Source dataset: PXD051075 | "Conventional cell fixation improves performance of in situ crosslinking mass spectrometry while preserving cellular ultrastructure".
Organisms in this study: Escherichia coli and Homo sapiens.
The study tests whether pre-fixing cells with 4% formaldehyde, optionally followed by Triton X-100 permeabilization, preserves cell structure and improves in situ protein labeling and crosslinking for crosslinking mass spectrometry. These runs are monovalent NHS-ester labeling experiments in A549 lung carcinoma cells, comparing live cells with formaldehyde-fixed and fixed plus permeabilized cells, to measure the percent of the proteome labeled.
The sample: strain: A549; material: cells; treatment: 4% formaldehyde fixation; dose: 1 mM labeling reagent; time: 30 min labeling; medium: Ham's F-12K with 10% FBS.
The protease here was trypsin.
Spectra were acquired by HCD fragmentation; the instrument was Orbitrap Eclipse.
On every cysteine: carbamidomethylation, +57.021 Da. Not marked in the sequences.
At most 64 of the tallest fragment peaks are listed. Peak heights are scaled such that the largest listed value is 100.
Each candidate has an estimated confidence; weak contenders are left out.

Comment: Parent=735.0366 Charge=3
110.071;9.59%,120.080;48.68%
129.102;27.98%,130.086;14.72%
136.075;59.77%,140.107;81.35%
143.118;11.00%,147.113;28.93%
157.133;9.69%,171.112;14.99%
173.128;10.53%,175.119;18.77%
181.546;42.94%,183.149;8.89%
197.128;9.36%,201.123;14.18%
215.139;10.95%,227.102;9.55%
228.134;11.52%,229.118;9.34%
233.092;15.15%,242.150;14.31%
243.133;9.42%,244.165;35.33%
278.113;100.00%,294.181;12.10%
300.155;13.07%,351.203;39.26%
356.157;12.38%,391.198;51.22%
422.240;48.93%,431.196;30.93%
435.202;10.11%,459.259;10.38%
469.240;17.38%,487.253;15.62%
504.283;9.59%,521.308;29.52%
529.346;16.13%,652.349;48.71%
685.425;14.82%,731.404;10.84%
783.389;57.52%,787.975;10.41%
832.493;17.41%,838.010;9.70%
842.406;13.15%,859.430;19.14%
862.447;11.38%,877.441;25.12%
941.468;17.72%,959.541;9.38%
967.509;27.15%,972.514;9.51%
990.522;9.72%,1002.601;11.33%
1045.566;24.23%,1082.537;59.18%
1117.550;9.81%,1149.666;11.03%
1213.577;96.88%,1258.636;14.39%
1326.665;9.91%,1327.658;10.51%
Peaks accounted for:
m/z 147.113: y1+ +K
m/z 294.181: y2+ +F
m/z 351.203: y3+ +G
m/z 422.240: y4+ +A
m/z 521.308: y5+ +V
m/z 652.349: y6+ +M
m/z 783.389: y7+ +M
m/z 967.509: y8+ +K(prop)
m/z 1082.537: y9+ +D
m/z 1213.577: y10+ +M
m/z 1326.665: y11+ +I
m/z 278.113: b2+ +YN
m/z 391.198: b3+ +I
m/z 504.283: b4+ +L
m/z 877.441: b8+
m/z 990.522: b9+ +I
m/z 129.102: y1-H2O+
m/z 130.086: y1-NH3+
m/z 487.253: b4-NH3+
m/z 859.430: b8-H2O+
m/z 972.514: b9-H2O+
m/z 143.118: LG-CO internal
m/z 171.112: LG internal
m/z 197.128: TI-H2O internal
m/z 215.139: TI internal
m/z 228.134: NI internal
m/z 300.155: DK(prop) internal
m/z 431.196: MDK(prop) internal
m/z 120.080: imm. F
m/z 136.075: imm. Y
m/z 1327.658: y11+ 13C
Hits:
- YNILGTNTIMDK(prop)MMVAGFK 0.90
Explained intensity: 64% | Bonds covered: 14 of 18 | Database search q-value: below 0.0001 | From protein: Heterogeneous nuclear ribonucleoprotein U (HNRNPU, Q00839) | Residues: 525-543 | Species: Homo sapiens | Observed mass: 2202.088 Da